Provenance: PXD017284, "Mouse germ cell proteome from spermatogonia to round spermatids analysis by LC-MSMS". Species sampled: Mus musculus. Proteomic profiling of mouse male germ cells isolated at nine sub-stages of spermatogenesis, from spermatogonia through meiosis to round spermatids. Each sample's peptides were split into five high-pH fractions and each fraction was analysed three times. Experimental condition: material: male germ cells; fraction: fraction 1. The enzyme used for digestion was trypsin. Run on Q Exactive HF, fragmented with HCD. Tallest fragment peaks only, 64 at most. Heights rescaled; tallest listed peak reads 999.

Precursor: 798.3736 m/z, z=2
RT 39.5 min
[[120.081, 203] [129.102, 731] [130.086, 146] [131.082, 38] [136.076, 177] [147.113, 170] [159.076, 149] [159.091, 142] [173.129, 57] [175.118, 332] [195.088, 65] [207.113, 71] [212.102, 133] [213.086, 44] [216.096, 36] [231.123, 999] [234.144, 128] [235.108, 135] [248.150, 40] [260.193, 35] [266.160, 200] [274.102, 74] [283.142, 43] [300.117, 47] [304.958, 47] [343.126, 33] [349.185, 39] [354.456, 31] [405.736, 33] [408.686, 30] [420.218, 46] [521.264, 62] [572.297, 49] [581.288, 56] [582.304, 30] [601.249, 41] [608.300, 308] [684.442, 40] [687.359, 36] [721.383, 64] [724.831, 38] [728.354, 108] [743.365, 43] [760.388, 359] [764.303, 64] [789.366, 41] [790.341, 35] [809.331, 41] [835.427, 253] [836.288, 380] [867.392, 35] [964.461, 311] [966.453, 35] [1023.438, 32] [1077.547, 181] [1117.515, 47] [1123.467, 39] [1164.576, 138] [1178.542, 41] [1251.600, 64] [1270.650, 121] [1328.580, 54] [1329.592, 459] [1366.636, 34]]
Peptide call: ASADSSLENLSTASSR (99%)
Molecular formula: C62H106N20O29; Mass error: -6.8 ppm; Explained intensity: 28%; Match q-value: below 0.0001; Source protein: RAS protein activator like 2 (Rasal2, E9PW37); Residues: 945-960; Species: Mus musculus
Explained peaks:
m/z 175.12: y1
m/z 964.46: y9
m/z 608.30: y6
m/z 835.43: y8
m/z 1077.55: y10
m/z 159.08: b2
m/z 1164.58: y11
m/z 212.10: b3-H2O
m/z 274.10: int. SAD
m/z 721.38: y7
m/z 1251.60: y12
m/z 521.26: y5
m/z 420.22: y4
m/z 789.37: prec-H2O²⁺
m/z 349.19: y3
m/z 131.08: a2
m/z 1366.64: y13